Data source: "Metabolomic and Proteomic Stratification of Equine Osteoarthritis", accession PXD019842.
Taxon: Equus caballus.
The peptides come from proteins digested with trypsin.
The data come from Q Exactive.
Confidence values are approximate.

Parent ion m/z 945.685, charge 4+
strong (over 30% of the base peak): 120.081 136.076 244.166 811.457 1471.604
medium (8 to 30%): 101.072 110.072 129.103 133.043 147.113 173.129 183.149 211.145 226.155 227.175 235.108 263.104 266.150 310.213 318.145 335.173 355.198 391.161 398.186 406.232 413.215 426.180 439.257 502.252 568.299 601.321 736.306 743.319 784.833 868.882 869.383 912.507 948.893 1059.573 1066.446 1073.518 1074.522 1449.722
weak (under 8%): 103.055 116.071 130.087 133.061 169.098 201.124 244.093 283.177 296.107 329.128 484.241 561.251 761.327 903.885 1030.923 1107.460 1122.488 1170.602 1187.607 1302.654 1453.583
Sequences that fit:
1. TYEATLEKCCAEADPPACYATVFDQFTPLVEEPK (confidence 90%)
Monoisotopic mass: 3778.7093 Da
Share of listed intensity explained: 68%
Cleavages seen: 10 of 33
Neutral mass: 3778.711 Da
Order not shown by the fragments: T1-C18, Y19-V22, D24-Q25, P28-L29
Fragment assignments: 101.072 -> immonium Q, 120.081 -> immonium F, 129.103 -> y1-18, 130.087 -> y1-17, 136.076 -> immonium Y, 147.113 -> y1, 169.098 -> internal PA, 173.129 -> internal TV-28, 183.149 -> internal PL-28, 201.124 -> internal TV, 211.145 -> internal PL, 226.155 -> y2-18, 235.108 -> internal YA, 244.093 -> internal DQ, 244.166 -> y2, 263.104 -> internal FD, 266.150 -> internal PPA, 310.213 -> internal PLV, 355.198 -> y3-18, 391.161 -> internal FDQ, 406.232 -> y7^2+, 439.257 -> internal PLVE, 484.241 -> y4-18, 502.252 -> y4, 568.299 -> internal PLVEE, 601.321 -> y5, 811.457 -> y7, 912.507 -> y8, 948.893 -> b18^2+, 1059.573 -> y9, 1107.460 -> b21-18^2+, 1170.602 -> y10-17, 1302.654 -> y11, 1449.722 -> y12